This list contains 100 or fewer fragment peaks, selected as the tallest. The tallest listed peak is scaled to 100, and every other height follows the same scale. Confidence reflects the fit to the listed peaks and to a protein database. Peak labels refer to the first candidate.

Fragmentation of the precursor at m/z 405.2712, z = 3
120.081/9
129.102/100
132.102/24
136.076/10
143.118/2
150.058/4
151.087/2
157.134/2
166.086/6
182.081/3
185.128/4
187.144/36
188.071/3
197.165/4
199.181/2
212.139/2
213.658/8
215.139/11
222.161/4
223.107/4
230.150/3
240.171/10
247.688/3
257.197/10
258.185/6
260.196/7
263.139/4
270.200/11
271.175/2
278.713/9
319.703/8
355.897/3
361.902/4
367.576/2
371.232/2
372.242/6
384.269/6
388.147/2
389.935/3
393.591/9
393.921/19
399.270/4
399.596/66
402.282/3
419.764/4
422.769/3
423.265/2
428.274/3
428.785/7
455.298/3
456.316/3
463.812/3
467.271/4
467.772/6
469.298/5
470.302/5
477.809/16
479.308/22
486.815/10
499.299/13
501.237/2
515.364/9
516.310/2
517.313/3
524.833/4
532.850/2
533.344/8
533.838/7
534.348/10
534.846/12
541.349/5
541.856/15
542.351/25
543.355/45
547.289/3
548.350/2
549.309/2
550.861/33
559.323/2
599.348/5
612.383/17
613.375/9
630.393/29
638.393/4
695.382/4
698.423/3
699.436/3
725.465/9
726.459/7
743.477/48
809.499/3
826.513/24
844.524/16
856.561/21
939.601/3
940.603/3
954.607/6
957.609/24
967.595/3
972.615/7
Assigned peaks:
* 129.102 = b2 2+
* 132.102 = y1
* 187.144 = int(TL-CO)
* 212.139 = int(KT-H2O)
* 215.139 = int(TL)
* 230.150 = int(KT)
* 240.171 = b2-NH3
* 257.197 = b2
* 258.185 = y4 2+
* 260.196 = y2
* 372.242 = y6 2+
* 384.269 = int(RVK)
* 399.270 = prec-H2O 3+
* 399.596 = prec-NH3 3+
* 419.764 = b7-NH3 2+
* 428.274 = b7 2+
* 428.785 = y7 2+
* 456.316 = int(KTLL)
* 469.298 = b8-NH3 2+
* 470.302 = y8-H2O 2+
* 477.809 = b8 2+
* 479.308 = y8 2+
* 499.299 = int(DRVK)
* 515.364 = y4
* 532.850 = b9-H2O 2+
* 533.344 = b9-NH3 2+
* 534.348 = y9-H2O 2+
* 534.846 = y9-NH3 2+
* 541.856 = b9 2+
* 543.355 = y9 2+
* 612.383 = y5-H2O
* 630.393 = y5
* 699.436 = b6
* 725.465 = y6-H2O
* 743.477 = y6
* 856.561 = y7
* 939.601 = y8-H2O
* 940.603 = y8-H2O 13C
* 954.607 = b8
* 957.609 = y8
Ranked matches:
1. KKTLLDRVKL [0.99]
Modifications: none
Matched intensity: 64%
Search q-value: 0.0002
Protein match: Pyrroline-5-carboxylate reductase 2 (PYCR2, Q96C36)
Residues: 283-292
Organism: Homo sapiens
Neutral mass: 1212.792 Da

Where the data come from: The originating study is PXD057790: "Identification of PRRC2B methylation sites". The sample comes from Homo sapiens. The protease here was chymotrypsin. Acquisition details: instrument Q Exactive, fragmentation HCD.